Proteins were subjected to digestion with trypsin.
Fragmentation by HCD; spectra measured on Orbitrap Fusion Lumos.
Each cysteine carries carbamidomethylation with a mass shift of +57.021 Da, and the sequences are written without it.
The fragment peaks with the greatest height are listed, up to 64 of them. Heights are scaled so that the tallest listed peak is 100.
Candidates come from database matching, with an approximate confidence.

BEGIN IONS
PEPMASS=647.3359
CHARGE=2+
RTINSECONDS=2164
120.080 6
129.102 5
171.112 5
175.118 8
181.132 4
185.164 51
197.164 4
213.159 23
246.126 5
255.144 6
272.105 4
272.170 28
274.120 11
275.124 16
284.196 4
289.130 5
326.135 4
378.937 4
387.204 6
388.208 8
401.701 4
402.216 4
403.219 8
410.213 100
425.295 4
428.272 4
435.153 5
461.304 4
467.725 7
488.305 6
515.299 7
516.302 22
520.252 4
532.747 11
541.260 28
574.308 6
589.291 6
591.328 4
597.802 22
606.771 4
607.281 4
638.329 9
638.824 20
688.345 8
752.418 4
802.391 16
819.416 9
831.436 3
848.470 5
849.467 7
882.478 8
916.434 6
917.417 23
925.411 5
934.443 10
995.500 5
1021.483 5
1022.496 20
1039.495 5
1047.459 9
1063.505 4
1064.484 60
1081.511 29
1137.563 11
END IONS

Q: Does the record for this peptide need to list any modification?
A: No, none.

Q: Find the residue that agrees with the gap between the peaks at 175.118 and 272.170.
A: They sit 97.052 apart, and that matches proline (P) (residue mass 97.053).

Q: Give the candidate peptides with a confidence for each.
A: VIFDNNYRPR 99%

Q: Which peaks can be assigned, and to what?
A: 120.08 F immonium; 175.12 y1; 185.16 a2; 213.16 b2; 255.14 y2-NH3; 272.17 y2; 401.70 y6-NH3²⁺; 410.21 y6²⁺; 428.27 y3; 467.73 y7²⁺; 532.75 y8-NH3²⁺; 541.26 y8²⁺; 574.31 y4-NH3; 589.29 b5; 591.33 y4; 597.80 y9²⁺; 638.33 precursor-H2O²⁺; 638.82 precursor-NH3²⁺; 688.35 y5-NH3; 802.39 y6-NH3; 819.42 y6; 916.43 y7-H2O; 917.42 y7-NH3; 934.44 y7; 1022.50 b8; 1063.51 y8-H2O; 1064.48 y8-NH3; 1081.51 y8